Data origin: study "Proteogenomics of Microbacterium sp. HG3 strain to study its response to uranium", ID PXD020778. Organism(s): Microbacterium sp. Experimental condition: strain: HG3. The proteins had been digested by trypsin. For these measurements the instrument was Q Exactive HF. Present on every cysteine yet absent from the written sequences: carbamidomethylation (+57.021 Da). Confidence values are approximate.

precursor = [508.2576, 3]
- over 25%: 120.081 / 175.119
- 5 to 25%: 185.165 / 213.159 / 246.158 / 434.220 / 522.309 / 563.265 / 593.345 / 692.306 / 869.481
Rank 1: TDAILFAVEEGMAR
ID confidence: strong, 90%
Monoisotopic mass: 1521.7497 Da; Error: +0.8 ppm; Bond coverage: 5 of 13; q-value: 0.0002; Order not shown by the fragments: T1-V8, G11-M12
Fragment ions: 120.081 is imm. F | 175.119 is y1 | 246.158 is y2 | 434.220 is y4 | 563.265 is y5 | 692.306 is y6